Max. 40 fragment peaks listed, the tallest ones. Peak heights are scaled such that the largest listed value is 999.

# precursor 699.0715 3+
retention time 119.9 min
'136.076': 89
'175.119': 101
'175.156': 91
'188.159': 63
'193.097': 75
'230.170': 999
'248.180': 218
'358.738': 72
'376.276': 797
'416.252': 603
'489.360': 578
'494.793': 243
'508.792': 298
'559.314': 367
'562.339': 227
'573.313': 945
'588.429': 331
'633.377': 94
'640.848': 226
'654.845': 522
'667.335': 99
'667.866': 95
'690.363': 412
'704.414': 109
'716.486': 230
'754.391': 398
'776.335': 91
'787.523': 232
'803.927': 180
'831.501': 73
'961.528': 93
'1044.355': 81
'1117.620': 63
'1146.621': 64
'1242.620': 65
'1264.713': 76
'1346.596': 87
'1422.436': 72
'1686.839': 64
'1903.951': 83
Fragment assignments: y1 +K[+229.1629] 376.276, y2 +I 489.360, y3 +V 588.429, y4 +Q 716.486, y5 +A 787.523, y9 1264.713, b2++ +[+229.1629]-K[+229.1629]E 358.738, b3 +D 831.501, b3++ 416.252, b5++ +GQ 508.792, b6++ +E 573.313, b7++ +Y 654.845, b8++ +A 690.363, b9++ +Q 754.391, b10++ +V 803.927, immonium Y 136.076, tag ion 230.170
Sequence: [+229.1629]-K[+229.1629]EDGQEYAQVIK[+229.1629]
Estimated probability: 99%
PTMs: a TMT 6/10/11-plex tag on the N-terminus, a TMT 6/10/11-plex tag on K1 and a TMT 6/10/11-plex tag on K12
Intensity explained: 71%
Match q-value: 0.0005
Measured neutral mass: 2094.193 Da
Peptide ends: one end was not made by the enzyme

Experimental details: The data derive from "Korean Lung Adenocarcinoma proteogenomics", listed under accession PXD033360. The sample was obtained from Homo sapiens. Protein cleavage by trypsin. Recorded with HCD fragmentation (instrument: Q Exactive).